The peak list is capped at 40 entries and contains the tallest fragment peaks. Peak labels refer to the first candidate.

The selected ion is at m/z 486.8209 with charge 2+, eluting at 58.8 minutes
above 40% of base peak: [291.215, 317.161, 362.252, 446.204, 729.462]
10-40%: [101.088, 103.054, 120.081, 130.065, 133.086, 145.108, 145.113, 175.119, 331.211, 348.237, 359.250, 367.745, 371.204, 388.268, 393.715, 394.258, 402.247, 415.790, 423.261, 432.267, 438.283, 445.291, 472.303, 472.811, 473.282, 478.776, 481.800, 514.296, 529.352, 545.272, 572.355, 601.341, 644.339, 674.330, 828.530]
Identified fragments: 175.12 (y1 +R); 529.35 (y4 +QLL); 729.46 (y6 +SL); 331.21 (b2 +(+144.10)-VS); 572.36 (b4 +LQ)
Sequence: (+144.10)-VSLQLLR
Certainty: 90%
Not ruled out: none in contention
PTMs: an iTRAQ 4-plex tag on the N-terminus | Molecular formula: C41[13C]3H81N12[15N]O11 | Calculated monoisotopic mass: 971.6250 Da | Mass error: +2.4 ppm | Explained intensity: 12% | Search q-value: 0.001 | From protein: Laminin subunit alpha-5 (LAMA5, O15230) | Protein's organism: Homo sapiens | Precursor neutral mass: 971.627 Da

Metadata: Taxonomy: Homo sapiens. Conditions of this sample: material: brain vessel tissue; groups in itraq mix: control and three intracranial aneurysm subgroups (pooled). The sample was digested using trypsin. Spectra from LTQ Orbitrap, fragmentation method HCD.